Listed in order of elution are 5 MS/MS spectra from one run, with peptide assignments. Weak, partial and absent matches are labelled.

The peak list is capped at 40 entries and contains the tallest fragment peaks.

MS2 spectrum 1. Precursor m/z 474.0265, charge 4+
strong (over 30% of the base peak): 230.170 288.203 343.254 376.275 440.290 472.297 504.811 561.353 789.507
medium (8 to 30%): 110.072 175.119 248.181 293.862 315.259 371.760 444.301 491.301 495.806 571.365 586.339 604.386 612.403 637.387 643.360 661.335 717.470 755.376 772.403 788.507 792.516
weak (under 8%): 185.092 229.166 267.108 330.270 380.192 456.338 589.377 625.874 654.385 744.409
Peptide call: (+229.16)-ELNGTASEEK(+229.16)K(+229.16)
Certainty: 0.90
Close rivals: none
Modified residues: a TMT 6/10/11-plex tag on the N-terminus, a TMT 6/10/11-plex tag on K10 and a TMT 6/10/11-plex tag on K11; Chemical formula: C73[13C]12H144N17[15N]3O27; Backbone bonds with an ion: 5 of 10; Measured neutral mass: 1892.077 Da; Order taken from the database: E1-L2, A6-K10
Peak annotations: {"y_1 +K(+229.16)": 376.28, "y_7 2+": 625.87, "y_8 2+ +G": 654.39, "b_2 +(+229.16)-EL": 472.30, "b_3 +N": 586.34, "b_4 +G": 643.36, "b_5 +T": 744.41, "a_2": 444.30, "whole tag": 230.17}

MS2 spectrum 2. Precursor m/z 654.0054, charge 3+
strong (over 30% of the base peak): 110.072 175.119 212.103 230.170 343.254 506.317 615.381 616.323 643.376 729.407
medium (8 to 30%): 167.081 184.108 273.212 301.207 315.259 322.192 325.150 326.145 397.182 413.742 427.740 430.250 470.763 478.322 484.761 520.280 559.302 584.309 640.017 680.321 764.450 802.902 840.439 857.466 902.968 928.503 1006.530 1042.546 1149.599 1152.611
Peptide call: (+229.16)-LYHPNNAQLGM(+15.99)AVMR
Certainty: 0.60
Close rivals: (+229.16)-LYHPNNAQLGMAVM(+15.99)R 0.40
Same sequence; the site is what is uncertain.
Species: Equus caballus; Measured neutral mass: 1958.994 Da
Peak annotations, taking the likeliest candidate: {"y_1 +R": 175.12, "y_6": 680.32, "b_1 +(+229.16)-L": 343.25, "b_2 +Y": 506.32, "b_3 +H": 643.38, "b_3 2+": 322.19, "b_5 2+ +PN": 427.74, "b_6 2+ +N": 484.76, "b_7 2+ +A": 520.28, "b_8 2+ +Q": 584.31, "y_5-CH4SO": 559.30, "y_6-CH4SO": 616.32, "y_7-CH4SO": 729.41, "y_8-CH4SO": 857.47, "y_9-CH4SO": 928.50, "y_10-CH4SO": 1042.55, "b_8-H2O": 1149.60, "a_1": 315.26, "a_2": 478.32, "a_3": 615.38, "int(PN-CO)": 184.11, "int(PN)": 212.10, "int(PNN)": 326.15, "int(PNNA)": 397.18, "imm. H": 110.07, "whole tag": 230.17}

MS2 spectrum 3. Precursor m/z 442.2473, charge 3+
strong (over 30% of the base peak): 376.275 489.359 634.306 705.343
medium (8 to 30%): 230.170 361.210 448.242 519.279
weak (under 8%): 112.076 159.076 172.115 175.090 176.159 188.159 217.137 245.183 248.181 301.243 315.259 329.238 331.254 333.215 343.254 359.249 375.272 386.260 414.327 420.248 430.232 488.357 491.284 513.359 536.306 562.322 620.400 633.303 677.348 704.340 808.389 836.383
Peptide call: (+229.16)-MSADAMLK(+229.16)
Certainty: 0.99
Close rivals: none
Modified residues: a TMT 6/10/11-plex tag on the N-terminus and a TMT 6/10/11-plex tag on K8; Chemical formula: C51[13C]8H103N11[15N]2O16S2; Backbone bonds with an ion: 7 of 7; Measured neutral mass: 1323.720 Da; Order taken from the database: none
Peak annotations: {"y_1 +K(+229.16)": 376.28, "y_2 +L": 489.36, "y_2 2+": 245.18, "y_3 +M": 620.40, "b_1 +(+229.16)-M": 361.21, "b_2 +S": 448.24, "b_3 +A": 519.28, "b_4 +D": 634.31, "b_5 +A": 705.34, "b_6 +M": 836.38, "y_1-NH3": 359.25, "b_2-H2O": 430.23, "a_1": 333.22, "a_2": 420.25, "a_3": 491.28, "a_5": 677.35, "a_6": 808.39, "int(SA)": 159.08, "whole tag": 230.17}

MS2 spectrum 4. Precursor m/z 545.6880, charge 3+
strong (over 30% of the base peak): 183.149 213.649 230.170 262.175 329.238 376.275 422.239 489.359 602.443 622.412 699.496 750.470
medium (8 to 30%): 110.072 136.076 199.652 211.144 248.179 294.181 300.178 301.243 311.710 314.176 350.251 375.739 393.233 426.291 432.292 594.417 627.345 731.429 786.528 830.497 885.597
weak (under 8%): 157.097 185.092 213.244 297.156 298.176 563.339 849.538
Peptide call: (+229.16)-RVIRPFFLK(+229.16) picked at isotope +1
Certainty: 0.75
Close rivals: none
Measured neutral mass: 1634.042 Da (M+1 peak)
Peak annotations: {"y_1 +K(+229.16)": 376.28, "y_2 +L": 489.36, "b_5 2+": 426.29, "whole tag": 230.17}

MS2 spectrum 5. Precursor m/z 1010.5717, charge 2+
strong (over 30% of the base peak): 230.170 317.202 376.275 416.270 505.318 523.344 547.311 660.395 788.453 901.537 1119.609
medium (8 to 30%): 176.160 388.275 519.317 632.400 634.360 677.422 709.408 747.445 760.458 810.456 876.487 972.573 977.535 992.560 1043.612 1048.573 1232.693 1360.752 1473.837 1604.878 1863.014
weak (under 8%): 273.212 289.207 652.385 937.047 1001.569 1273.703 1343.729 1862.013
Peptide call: (+229.16)-SVGK(+229.16)DSVTDAPEK(+229.16)
Certainty: 0.80
Close rivals: none
Measured neutral mass: 2019.129 Da
Peak annotations: {"y_1 +K(+229.16)": 376.28, "y_2 +E": 505.32, "y_11": 1604.88, "b_1 +(+229.16)-S": 317.20, "b_2 +V": 416.27, "a_1": 289.21, "a_2": 388.28, "precursor-H2O 2+": 1001.57, "whole tag": 230.17}

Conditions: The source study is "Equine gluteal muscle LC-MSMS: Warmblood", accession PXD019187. Organism(s): Equus caballus. Sample details: strain: Warmblood; material: gluteus medius muscle; mixed groups: myofibrillar myopathy and control horses in one TMT10 set; extract: RIPA buffer protein extract, tryptic peptides. The protease here was trypsin. Data acquired on Q Exactive HF.